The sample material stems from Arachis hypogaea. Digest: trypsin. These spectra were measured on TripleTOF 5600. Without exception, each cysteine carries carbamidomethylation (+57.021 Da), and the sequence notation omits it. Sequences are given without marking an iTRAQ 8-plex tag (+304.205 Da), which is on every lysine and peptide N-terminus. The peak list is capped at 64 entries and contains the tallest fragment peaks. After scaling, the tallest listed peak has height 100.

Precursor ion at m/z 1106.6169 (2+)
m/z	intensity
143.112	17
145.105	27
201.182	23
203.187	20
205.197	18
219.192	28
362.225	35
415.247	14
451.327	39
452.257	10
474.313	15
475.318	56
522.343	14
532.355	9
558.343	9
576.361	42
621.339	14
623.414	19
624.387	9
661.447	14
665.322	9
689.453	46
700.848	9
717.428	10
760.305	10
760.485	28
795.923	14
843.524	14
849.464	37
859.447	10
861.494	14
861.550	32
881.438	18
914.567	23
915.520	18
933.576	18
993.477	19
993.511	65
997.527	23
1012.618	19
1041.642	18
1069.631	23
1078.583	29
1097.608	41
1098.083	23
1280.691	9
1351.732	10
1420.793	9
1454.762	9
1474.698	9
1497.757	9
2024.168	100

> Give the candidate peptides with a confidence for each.
GITIATAHVEYETAK, confident

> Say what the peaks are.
[(451.327, "y1"), (522.343, "y2"), (623.414, "y3"), (915.520, "y5"), (1280.691, "y8"), (1351.732, "y9"), (362.225, "b1"), (475.318, "b2"), (576.361, "b3"), (689.453, "b4"), (760.485, "b5"), (861.550, "b6"), (1069.631, "b8"), (881.438, "b14(2+)"), (558.343, "b3-H2O"), (843.524, "b6-H2O"), (914.567, "b7-H2O"), (661.447, "a4"), (1041.642, "a8"), (1097.608, "precursor-H2O(2+)"), (1098.083, "precursor-NH3(2+)")]

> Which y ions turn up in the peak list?
y1, y2, y3, y5, y8 and y9.